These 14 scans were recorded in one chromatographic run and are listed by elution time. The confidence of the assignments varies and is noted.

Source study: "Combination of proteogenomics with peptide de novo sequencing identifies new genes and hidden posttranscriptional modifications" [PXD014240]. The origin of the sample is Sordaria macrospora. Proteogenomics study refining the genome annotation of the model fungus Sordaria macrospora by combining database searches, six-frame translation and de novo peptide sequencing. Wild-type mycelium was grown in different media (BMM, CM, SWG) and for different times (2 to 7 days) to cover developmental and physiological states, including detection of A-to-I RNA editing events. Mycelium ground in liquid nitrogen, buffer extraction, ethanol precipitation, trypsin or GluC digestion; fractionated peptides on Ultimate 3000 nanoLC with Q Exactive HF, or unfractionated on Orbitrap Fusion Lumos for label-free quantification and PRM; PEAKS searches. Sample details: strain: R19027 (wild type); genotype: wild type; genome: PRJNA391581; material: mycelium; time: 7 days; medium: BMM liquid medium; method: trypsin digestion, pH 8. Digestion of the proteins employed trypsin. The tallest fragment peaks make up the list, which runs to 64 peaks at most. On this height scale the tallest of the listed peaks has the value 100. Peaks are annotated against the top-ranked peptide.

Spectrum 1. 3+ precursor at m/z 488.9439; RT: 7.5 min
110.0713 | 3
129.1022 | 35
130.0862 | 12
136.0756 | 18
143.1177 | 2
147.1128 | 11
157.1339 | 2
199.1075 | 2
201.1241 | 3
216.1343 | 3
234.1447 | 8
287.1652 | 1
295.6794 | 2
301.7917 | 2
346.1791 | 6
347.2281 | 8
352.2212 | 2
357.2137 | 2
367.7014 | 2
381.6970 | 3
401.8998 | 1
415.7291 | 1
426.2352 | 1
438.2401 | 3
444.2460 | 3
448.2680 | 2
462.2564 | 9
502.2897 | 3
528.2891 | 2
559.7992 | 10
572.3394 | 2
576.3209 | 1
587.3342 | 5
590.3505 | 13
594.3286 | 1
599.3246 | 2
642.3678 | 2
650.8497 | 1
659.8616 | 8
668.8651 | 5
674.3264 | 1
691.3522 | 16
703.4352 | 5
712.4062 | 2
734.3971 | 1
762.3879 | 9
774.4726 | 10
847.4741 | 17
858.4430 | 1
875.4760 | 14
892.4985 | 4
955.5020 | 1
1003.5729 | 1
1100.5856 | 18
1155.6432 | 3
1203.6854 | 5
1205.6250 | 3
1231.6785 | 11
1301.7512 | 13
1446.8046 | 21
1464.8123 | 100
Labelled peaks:
mz,ion
129.1022,y_1-H2O
130.0862,y_1-NH3
147.1128,y_1
287.1652,y_5-NH3++
295.6794,y_5++
352.2212,y_6++
357.2137,y_3-H2O
381.6970,b_6++
438.2401,b_7++
444.2460,y_4-H2O
462.2564,y_4
502.2897,b_8++
572.3394,y_5-H2O
590.3505,y_5
650.8497,b_11-H2O++
659.8616,b_11++
703.4352,y_6
734.3971,a_6
762.3879,b_6
847.4741,a_7
858.4430,b_7-NH3
875.4760,b_7
1003.5729,b_8
1205.6250,b_10
1464.8123,parent
Putative IDs:
#1 MTMK[+42.0470]DLLKSDLK | 35%
Precursor neutral mass: 1463.810 Da

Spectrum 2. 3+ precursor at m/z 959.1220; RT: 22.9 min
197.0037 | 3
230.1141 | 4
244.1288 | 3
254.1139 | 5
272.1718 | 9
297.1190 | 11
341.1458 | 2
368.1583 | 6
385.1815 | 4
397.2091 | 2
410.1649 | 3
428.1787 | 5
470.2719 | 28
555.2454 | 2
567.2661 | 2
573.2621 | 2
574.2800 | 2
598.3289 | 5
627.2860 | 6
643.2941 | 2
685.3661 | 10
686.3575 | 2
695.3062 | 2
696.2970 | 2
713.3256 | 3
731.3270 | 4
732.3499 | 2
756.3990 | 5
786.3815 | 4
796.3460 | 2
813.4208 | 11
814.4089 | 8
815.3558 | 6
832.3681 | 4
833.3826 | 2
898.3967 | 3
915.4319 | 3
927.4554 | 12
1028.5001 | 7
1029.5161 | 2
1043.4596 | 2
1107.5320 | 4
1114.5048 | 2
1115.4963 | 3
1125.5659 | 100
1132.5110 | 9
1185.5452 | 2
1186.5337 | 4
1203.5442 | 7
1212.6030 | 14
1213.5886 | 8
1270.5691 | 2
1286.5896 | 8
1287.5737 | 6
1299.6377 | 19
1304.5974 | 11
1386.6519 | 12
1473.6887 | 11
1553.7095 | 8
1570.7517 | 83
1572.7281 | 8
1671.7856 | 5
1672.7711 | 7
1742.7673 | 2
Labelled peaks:
mz,ion
230.1141,internal TQ
244.1288,internal AAT
272.1718,y_2
297.1190,b_3-NH3
368.1583,b_4-NH3
385.1815,b_4
470.2719,y_4
555.2454,b_6-H2O
573.2621,b_6
598.3289,y_5
685.3661,y_6
713.3256,b_8-H2O
731.3270,b_8
756.3990,y_7
813.4208,y_8
815.3558,b_9-NH3
832.3681,b_9
915.4319,b_10-H2O
927.4554,y_9
1028.5001,y_10
1043.4596,b_11-H2O
1114.5048,b_12-H2O
1115.4963,b_12-NH3
1125.5659,y_11
1132.5110,b_12
1185.5452,b_13-H2O
1186.5337,b_13-NH3
1203.5442,b_13
1212.6030,y_12
1286.5896,b_14-H2O
1287.5737,b_14-NH3
1299.6377,y_13
1304.5974,b_14
1386.6519,y_14
1473.6887,y_15
1553.7095,y_16-NH3
1570.7517,y_16
1671.7856,y_17
Putative IDs:
#1 QGQASTSATTQAATPSSSSPTNGASQPTPR isolated at M+1 | 99%
Mods: none
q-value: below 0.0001
Precursor neutral mass: 2874.344 Da (M+1 peak)

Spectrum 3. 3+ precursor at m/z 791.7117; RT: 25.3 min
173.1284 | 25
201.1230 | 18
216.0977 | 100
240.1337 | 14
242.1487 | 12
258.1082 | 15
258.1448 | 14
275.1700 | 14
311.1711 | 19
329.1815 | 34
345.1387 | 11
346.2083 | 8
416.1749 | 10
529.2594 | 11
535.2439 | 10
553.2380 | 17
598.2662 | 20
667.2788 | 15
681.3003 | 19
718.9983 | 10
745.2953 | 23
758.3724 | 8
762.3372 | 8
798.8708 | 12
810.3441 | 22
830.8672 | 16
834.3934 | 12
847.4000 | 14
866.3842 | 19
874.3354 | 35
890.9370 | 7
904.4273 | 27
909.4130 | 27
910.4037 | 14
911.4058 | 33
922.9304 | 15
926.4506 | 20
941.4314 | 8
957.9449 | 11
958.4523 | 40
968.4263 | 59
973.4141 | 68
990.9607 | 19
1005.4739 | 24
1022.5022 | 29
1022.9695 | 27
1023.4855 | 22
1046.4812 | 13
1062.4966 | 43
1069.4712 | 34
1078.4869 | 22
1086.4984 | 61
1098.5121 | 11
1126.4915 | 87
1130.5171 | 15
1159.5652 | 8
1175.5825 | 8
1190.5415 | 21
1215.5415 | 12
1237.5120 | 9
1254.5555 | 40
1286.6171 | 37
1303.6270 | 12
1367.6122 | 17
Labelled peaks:
mz,ion
173.1284,a_2
201.1230,b_2
216.0977,internal SQ
242.1487,internal QI
258.1082,internal QE
258.1448,y_2-NH3
275.1700,y_2
311.1711,b_3-H2O
329.1815,b_3
345.1387,internal SQE
529.2594,b_5
535.2439,y_8-NH3++
598.2662,y_4
681.3003,y_5-CH4SO
745.2953,y_5
762.3372,y_12++
798.8708,y_13-CH4SO++
810.3441,y_6-CH4SO
830.8672,y_13++
866.3842,y_14++
874.3354,y_6
909.4130,y_7-CH4SO
922.9304,y_15++
926.4506,y_16-CH4SO++
958.4523,y_16++
968.4263,b_17++
973.4141,y_7
990.9607,y_17-CH4SO++
1005.4739,b_10-NH3
1022.5022,b_10
1022.9695,y_17++
1069.4712,y_8-NH3
1078.4869,y_18-NH3++
1086.4984,y_8
1098.5121,y_19-CH4SO++
1130.5171,y_19++
1159.5652,b_11
Putative IDs:
#1 LSQEALAHGN[+0.9840]HQIVEM[+15.9949]C[+57.0215]YQK | 60%
#2 LSQEALAHGNHQ[+0.9840]IVEM[+15.9949]C[+57.0215]YQK | 25%
Precursor neutral mass: 2372.113 Da

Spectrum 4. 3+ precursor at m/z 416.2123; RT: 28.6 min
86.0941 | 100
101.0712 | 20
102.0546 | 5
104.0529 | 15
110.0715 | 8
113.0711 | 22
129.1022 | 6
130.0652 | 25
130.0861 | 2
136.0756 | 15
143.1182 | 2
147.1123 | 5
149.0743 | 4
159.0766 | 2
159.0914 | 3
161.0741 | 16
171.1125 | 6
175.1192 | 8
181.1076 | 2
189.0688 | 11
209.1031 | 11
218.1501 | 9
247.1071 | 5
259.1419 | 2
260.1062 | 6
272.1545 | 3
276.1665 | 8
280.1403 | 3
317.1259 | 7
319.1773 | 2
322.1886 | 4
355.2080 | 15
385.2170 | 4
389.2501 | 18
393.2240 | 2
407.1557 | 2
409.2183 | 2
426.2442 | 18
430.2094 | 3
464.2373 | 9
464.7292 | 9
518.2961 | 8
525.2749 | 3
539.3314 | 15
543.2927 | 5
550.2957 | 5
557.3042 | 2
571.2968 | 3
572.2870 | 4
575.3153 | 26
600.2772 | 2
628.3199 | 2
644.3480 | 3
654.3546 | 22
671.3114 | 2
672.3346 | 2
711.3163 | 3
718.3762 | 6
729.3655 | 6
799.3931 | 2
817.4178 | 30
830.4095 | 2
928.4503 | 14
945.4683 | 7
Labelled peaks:
mz,ion
86.0941,imm. L/I
101.0712,imm. Q
104.0529,imm. M
110.0715,imm. H
129.1022,y_1-H2O
130.0861,y_1-NH3
136.0756,imm. Y
143.1182,a_2
147.1123,y_1
161.0741,internal GM-CO
171.1125,b_2
181.1076,internal AH-CO
189.0688,internal GM
209.1031,internal AH
218.1501,y_2
260.1062,internal MQ
280.1403,internal AHA
317.1259,internal GMQ
322.1886,internal LAH
355.2080,y_3
393.2240,internal LAHA
407.1557,internal QYD
426.2442,y_4
430.2094,b_4
464.2373,y_8-H2O++
464.7292,y_8-NH3++
539.3314,y_5
654.3546,y_6
817.4178,y_7
928.4503,y_8-NH3
945.4683,y_8
Putative IDs:
#1 IGMQYDLAHAK | 99%
Mods: none
Precursor error: -2.0 ppm
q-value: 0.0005
Precursor neutral mass: 1245.615 Da

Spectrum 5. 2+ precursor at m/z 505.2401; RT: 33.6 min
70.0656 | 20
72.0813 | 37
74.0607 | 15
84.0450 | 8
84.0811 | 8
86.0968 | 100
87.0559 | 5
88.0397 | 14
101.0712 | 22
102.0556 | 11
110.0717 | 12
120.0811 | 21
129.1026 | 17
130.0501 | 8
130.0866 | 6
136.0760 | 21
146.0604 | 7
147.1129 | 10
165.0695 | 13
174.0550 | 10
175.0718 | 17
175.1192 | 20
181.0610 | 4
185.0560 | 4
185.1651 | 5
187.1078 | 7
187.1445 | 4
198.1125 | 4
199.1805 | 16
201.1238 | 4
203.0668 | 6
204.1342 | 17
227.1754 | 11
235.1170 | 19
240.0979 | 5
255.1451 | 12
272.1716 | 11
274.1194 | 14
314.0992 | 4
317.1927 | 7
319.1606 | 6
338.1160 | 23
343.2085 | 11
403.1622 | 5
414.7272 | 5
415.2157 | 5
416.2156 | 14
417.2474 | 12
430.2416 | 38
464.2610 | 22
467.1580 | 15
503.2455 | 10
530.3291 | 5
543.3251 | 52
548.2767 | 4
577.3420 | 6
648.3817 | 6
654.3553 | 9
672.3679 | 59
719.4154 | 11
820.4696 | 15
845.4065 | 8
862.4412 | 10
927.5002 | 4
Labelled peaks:
mz,ion
70.0656,imm. P
84.0450,imm. E-H2O
86.0968,imm. L/I
102.0556,imm. E
175.1192,y_1
201.1238,internal LS
255.1451,y_2-NH3
272.1716,y_2
274.1194,b_2-CH4SO
338.1160,b_2
343.2085,y_3
403.1622,b_3-CH4SO
430.2416,y_4
467.1580,b_3
543.3251,y_5
654.3553,y_6-H2O
672.3679,y_6
845.4065,y_7-NH3
862.4412,y_7
Putative IDs:
#1 M[+15.9949]W[+3.9949]ELSAPR | 90%
Mods: oxidation on M1 and oxidation to kynurenine on W2
Precursor error: -4.2 ppm
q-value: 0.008
Precursor neutral mass: 1008.466 Da

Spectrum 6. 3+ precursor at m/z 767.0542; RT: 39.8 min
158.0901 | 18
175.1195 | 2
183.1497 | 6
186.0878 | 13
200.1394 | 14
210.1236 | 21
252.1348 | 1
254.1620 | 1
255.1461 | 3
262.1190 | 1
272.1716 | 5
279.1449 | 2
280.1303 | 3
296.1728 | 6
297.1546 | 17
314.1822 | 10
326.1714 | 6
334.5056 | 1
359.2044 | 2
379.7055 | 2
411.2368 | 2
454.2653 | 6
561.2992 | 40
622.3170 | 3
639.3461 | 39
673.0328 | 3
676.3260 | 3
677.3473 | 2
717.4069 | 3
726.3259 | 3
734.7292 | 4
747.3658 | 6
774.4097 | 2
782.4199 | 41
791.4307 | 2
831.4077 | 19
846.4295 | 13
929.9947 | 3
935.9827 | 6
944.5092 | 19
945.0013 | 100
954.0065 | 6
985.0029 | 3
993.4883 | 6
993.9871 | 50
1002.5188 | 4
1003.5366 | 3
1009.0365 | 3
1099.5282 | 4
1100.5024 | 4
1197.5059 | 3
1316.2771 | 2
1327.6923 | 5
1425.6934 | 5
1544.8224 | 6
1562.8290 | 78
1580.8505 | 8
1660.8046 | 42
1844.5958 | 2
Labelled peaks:
mz,ion
158.0901,a_2
175.1195,y_1
186.0878,b_2
200.1394,internal AK
254.1620,y_2-H2O
255.1461,y_2-NH3
272.1716,y_2
296.1728,b_3-H2O
297.1546,b_3-NH3
314.1822,b_3
326.1714,internal PID
359.2044,y_3
411.2368,b_4
454.2653,internal KPID
561.2992,y_5
622.3170,b_6-NH3
639.3461,b_6
676.3260,y_6
747.3658,y_7
846.4295,y_8
993.4883,y_18++
1099.5282,y_11-H3PO4
1197.5059,y_11
1562.8290,y_15-H3PO4
1660.8046,y_15
Putative IDs:
#1 NAKPIDPIPRPSS[+79.9663]VADTTSPR | 65%
#2 NAKPIDPIPRPS[+79.9663]SVADTTSPR | 30%
Precursor neutral mass: 2298.141 Da

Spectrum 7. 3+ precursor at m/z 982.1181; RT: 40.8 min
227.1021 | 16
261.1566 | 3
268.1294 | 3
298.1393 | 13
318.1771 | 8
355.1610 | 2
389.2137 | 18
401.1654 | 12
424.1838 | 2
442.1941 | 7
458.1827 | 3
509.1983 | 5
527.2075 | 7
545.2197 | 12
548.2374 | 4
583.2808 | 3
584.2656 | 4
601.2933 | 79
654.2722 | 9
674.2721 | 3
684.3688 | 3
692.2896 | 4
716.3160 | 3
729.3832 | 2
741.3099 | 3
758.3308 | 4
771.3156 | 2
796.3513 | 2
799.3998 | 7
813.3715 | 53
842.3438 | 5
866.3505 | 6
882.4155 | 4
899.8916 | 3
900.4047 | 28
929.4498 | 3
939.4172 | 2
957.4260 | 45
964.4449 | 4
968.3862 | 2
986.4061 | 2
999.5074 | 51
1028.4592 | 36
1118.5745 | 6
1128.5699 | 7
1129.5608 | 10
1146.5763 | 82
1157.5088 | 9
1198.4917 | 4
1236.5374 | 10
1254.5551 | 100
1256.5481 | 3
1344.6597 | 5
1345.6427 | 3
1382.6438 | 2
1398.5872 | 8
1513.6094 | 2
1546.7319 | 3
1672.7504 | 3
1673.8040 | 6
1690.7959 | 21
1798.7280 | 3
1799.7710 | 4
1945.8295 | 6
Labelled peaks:
mz,ion
227.1021,internal PE
261.1566,y_2
298.1393,internal PEA
318.1771,y_3
355.1610,internal PEAG
389.2137,y_4
401.1654,internal PTSD
442.1941,y_9-NH3++
545.2197,internal PTSDGS
583.2808,y_6-H2O
584.2656,y_6-NH3
601.2933,y_6
684.3688,b_6
716.3160,y_7
796.3513,y_8-NH3
799.3998,b_7
813.3715,y_8
842.3438,y_18-H2O++
882.4155,b_8-H2O
899.8916,y_19++
900.4047,y_9
939.4172,y_10-H2O
957.4260,y_10
999.5074,b_9
1028.4592,y_11
1128.5699,b_10-H2O
1129.5608,b_10-NH3
1146.5763,b_10
1157.5088,y_12
1236.5374,y_13-H2O
1254.5551,y_13
1344.6597,b_12
1398.5872,y_15
1546.7319,b_14
1672.7504,b_16-H2O
1690.7959,b_16
1945.8295,y_20
Putative IDs:
#1 KIEANQDTVFPTSDGSPEAGSPDPDAGNK | 99%
Mods: none
Precursor error: -1.5 ppm
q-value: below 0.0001
Precursor neutral mass: 2943.332 Da

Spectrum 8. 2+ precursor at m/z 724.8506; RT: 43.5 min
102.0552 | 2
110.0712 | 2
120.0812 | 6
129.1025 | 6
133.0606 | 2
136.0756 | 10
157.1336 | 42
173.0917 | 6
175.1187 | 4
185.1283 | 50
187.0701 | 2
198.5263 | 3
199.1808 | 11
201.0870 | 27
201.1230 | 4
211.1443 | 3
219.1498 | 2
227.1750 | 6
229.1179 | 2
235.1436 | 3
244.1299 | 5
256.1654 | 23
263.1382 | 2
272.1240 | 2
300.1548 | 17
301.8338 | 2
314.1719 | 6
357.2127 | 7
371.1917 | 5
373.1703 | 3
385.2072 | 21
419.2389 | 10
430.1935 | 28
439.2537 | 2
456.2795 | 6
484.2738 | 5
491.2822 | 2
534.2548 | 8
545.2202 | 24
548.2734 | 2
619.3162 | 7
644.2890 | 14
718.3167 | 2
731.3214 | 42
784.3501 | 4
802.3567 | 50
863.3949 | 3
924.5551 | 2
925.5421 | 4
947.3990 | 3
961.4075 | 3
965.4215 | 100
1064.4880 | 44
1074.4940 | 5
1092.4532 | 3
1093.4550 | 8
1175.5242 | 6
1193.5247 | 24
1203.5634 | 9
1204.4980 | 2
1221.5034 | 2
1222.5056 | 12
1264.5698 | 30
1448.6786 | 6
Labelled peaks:
mz,ion
102.0552,imm. E
129.1025,y_1-H2O
136.0756,imm. Y
157.1336,a_2
173.0917,internal AE-CO
185.1283,b_2
187.0701,internal GE
201.0870,internal AE
201.1230,internal EV-CO
229.1179,internal EV
235.1436,internal VY-CO
244.1299,y_2
256.1654,b_3
263.1382,internal VY
272.1240,internal VDG
300.1548,internal AEV
314.1719,internal LAE
357.2127,a_4
373.1703,y_3
385.2072,b_4
430.1935,y_4
456.2795,a_5
484.2738,b_5
545.2202,y_5
644.2890,y_6
731.3214,y_7
784.3501,y_8-H2O
802.3567,y_8
965.4215,y_9
1064.4880,y_10
1175.5242,y_11-H2O
1193.5247,y_11
1264.5698,y_12
Putative IDs:
#1 ALAEVYASVDGED[-18.0106]K | 85%
Mods: dehydration on D13
Precursor error: +2.5 ppm
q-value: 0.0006
Precursor neutral mass: 1447.687 Da

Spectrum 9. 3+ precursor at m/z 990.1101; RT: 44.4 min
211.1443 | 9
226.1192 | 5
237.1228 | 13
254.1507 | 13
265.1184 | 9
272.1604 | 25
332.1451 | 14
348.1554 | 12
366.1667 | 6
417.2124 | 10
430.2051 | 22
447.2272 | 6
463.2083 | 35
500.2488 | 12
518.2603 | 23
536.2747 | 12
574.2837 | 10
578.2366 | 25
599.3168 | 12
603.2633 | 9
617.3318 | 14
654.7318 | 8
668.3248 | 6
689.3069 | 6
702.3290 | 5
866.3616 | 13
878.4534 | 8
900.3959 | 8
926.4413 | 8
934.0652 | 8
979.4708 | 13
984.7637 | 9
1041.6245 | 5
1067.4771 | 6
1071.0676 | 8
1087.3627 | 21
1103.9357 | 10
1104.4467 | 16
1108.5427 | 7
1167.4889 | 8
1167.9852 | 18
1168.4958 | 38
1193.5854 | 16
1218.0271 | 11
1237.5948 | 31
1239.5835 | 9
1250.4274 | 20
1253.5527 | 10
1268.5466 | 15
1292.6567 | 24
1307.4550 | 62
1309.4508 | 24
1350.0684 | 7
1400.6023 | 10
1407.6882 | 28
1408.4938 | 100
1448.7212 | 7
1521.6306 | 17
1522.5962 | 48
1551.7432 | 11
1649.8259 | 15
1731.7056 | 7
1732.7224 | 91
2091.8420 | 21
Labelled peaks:
mz,ion
254.1507,b_3-H2O
272.1604,b_3
348.1554,internal TYT-H2O
366.1667,internal TYT
417.2124,b_4-H2O
463.2083,y_3
518.2603,b_5-H2O
536.2747,b_5
578.2366,y_4
617.3318,b_6-H2O
866.3616,y_14++
878.4534,b_8
1087.3627,y_8
1108.5427,b_10
1167.4889,y_19++
1167.9852,y_19++ isotope
1168.4958,y_19++ 2nd isotope
1237.5948,b_11
1250.4274,y_9
1253.5527,b_22++
1307.4550,y_10
1408.4938,y_11
1731.7056,y_14
Putative IDs:
#1 AVTYTVKDTEEPLLTGYD[-18.0106]HC[+57.0215]DDC[+57.0215]QR | 45%
#2 AVTYTVKDTEEPLLTGYDHC[+57.0215]D[-18.0106]DC[+57.0215]QR | 45%
Precursor neutral mass: 2967.308 Da

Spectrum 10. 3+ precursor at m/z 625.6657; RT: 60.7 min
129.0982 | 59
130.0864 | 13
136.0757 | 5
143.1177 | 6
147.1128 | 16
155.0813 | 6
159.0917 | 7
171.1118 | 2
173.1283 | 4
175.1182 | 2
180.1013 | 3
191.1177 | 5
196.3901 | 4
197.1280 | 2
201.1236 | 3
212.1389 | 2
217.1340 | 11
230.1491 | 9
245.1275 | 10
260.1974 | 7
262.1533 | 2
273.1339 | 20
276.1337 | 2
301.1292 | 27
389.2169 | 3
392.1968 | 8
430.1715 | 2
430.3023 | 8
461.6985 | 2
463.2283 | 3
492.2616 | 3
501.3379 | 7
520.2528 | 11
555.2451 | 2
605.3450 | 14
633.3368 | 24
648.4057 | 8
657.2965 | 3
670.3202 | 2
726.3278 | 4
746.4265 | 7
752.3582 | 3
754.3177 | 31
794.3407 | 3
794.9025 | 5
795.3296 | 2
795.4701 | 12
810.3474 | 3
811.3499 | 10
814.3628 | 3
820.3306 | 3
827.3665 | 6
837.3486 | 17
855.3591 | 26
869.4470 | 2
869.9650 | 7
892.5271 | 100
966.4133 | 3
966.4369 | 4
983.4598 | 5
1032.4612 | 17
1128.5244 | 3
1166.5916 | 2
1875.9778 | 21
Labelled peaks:
mz,ion
130.0864,y_1-NH3
136.0757,imm. Y
143.1177,internal GL-CO
147.1128,y_1
171.1118,internal GL
212.1389,internal TK-H2O
217.1340,internal PF-CO
230.1491,internal TK
245.1275,internal PF
260.1974,y_2
273.1339,a_2
276.1337,internal FAG
301.1292,b_2
389.2169,internal FAGL
392.1968,internal PFF
430.1715,b_3
430.3023,y_4
501.3379,y_5
520.2528,internal PFFAG
633.3368,internal PFFAGL
648.4057,y_6
754.3177,b_6
795.4701,y_7
827.3665,a_7
837.3486,b_7-H2O
855.3591,b_7
892.5271,y_8
966.4369,b_8-NH3
983.4598,b_8
Putative IDs:
#1 HYED[-18.0106]LNTKPFFAGLIK | 85%
Mods: dehydration on D4
Precursor error: +1.4 ppm
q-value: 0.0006
Precursor neutral mass: 1873.975 Da

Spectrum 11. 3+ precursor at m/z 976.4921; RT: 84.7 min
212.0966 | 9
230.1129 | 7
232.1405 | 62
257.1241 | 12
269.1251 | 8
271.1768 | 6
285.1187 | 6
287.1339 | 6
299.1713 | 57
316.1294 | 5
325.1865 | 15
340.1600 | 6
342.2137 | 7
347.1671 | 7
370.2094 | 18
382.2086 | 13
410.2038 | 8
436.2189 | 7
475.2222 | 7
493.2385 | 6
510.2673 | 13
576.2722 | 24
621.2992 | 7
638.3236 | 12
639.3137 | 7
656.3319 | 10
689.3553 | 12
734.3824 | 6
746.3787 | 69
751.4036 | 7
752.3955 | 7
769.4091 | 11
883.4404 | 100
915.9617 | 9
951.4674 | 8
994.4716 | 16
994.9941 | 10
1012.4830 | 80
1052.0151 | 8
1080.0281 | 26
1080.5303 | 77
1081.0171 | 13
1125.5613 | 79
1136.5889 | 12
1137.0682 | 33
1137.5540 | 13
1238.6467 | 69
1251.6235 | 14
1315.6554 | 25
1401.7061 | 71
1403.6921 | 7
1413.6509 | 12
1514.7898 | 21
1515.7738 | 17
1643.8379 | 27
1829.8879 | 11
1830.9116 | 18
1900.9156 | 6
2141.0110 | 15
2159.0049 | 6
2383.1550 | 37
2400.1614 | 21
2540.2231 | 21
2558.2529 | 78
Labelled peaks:
mz,ion
230.1129,internal TQ
232.1405,y_2
257.1241,internal GQA
269.1251,internal GTQ-H2O
271.1768,a_3
287.1339,internal GTQ
299.1713,b_3
316.1294,internal WE
342.2137,a_4
347.1671,y_3
370.2094,b_4
410.2038,b_5-NH3
475.2222,y_4
510.2673,b_6-H2O
576.2722,y_5
638.3236,b_7-H2O
639.3137,b_7-NH3
656.3319,b_7
689.3553,y_6
746.3787,y_7
751.4036,b_8-H2O
752.3955,b_8-NH3
769.4091,b_8
883.4404,y_8
994.4716,y_9-H2O
1012.4830,y_9
1080.0281,y_19++
1080.5303,b_12-H2O
1125.5613,y_10
1238.6467,y_11
1401.7061,y_12
1514.7898,y_13
1643.8379,y_14
2141.0110,y_19-H2O
2383.1550,y_21-NH3
2400.1614,y_21
2540.2231,y_23-H2O
2558.2529,y_23
Putative IDs:
#1 LGQAGTQLGNSAWELYLLEHGLTQDGR | 99%
Mods: none
Precursor error: -1.0 ppm
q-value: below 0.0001
Precursor neutral mass: 2926.454 Da

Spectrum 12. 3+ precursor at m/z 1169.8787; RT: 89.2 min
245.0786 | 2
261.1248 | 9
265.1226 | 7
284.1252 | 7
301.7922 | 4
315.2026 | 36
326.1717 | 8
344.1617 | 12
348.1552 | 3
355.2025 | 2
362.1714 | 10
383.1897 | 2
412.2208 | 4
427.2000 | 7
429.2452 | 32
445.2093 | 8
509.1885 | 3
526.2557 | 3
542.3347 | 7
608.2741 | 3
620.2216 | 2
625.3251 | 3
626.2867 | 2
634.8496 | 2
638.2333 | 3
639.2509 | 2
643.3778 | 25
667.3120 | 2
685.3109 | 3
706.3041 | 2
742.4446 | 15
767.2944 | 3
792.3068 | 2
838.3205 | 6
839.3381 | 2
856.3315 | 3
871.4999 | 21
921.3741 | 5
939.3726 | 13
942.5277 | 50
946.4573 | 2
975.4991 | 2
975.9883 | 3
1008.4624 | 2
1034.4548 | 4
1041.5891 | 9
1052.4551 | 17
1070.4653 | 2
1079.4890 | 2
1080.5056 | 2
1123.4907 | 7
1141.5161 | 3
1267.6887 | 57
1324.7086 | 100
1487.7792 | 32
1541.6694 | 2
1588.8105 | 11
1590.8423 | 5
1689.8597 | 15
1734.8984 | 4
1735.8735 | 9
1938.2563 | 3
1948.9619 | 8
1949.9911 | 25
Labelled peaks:
mz,ion
245.0786,internal ED
261.1248,internal PY
265.1226,b_2
284.1252,internal GPE
315.2026,y_3
326.1717,internal PEV
344.1617,internal PYT-H2O
348.1552,internal EFA
362.1714,internal PYT
383.1897,internal GPEV
412.2208,y_4-NH3
429.2452,y_4
509.1885,b_4
542.3347,y_5
620.2216,b_5-H2O
626.2867,internal PYTTY
638.2333,b_5
643.3778,y_6
742.4446,y_7
767.2944,b_6-H2O
838.3205,b_7-H2O
856.3315,b_7
871.4999,y_8
939.3726,b_8-H2O
942.5277,y_9
975.4991,y_18++
1041.5891,y_10
1052.4551,b_9-H2O
1070.4653,b_9
1123.4907,b_10-H2O
1141.5161,b_10
1267.6887,y_12
1324.7086,y_13
1487.7792,y_14
1588.8105,y_15
1689.8597,y_16
1949.9911,y_18
Putative IDs:
#1 TYEDEFATLAGDSSAPYTTYGPEVAEVTINPAK | 99%
Mods: none
Precursor error: -3.1 ppm
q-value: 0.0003
Precursor neutral mass: 3506.614 Da

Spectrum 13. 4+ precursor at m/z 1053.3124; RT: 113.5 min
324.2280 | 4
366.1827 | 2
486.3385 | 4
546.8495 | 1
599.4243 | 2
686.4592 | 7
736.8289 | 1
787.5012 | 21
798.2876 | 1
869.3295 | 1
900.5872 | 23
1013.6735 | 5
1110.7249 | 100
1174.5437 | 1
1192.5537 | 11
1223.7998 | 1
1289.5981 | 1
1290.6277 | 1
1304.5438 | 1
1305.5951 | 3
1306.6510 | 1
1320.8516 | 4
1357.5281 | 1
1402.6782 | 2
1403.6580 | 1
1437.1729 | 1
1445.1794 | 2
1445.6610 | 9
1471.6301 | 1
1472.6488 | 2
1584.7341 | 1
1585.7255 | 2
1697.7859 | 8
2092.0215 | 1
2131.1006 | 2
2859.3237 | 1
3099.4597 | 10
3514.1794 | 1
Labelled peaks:
mz,ion
324.2280,internal ILP
366.1827,b_3
486.3385,y_4
599.4243,y_5
686.4592,y_6
787.5012,y_7
900.5872,y_8
1013.6735,y_9
1110.7249,y_10
1223.7998,y_11
1320.8516,y_12
1445.1794,b_26++
1471.6301,b_13
1584.7341,b_14
1585.7255,b_14 isotope
1697.7859,b_15
3099.4597,b_28
Putative IDs:
#1 AFFASEDSNPYKNILPLLAHSNNTEDPIPLLTSIVLVR isolated at M+1 | 85%
Mods: none
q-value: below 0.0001
Precursor neutral mass: 4209.220 Da (M+1 peak)

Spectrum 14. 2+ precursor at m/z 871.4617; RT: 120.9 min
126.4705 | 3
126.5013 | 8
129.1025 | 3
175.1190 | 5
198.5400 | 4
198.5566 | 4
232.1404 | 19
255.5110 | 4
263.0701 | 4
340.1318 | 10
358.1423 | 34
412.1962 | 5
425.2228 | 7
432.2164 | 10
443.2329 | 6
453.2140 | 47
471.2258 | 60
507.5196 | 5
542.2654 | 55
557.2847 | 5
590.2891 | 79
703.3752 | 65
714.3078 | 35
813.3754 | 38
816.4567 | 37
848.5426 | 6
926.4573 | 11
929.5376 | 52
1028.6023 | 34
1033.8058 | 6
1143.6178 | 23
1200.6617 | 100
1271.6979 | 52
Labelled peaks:
mz,ion
175.1190,y_1
232.1404,y_2
340.1318,b_3-H2O
358.1423,b_3
432.2164,y_4
443.2329,a_4
453.2140,b_4-H2O
471.2258,b_4
542.2654,b_5
590.2891,y_6
703.3752,y_7
714.3078,b_7
813.3754,b_8
816.4567,y_8
926.4573,b_9
929.5376,y_9
1028.6023,y_10
1143.6178,y_11
1200.6617,y_12
1271.6979,y_13
Putative IDs:
#1 C[+39.9949]LTLAGDVLILGTAEGR | 70%
Precursor neutral mass: 1740.909 Da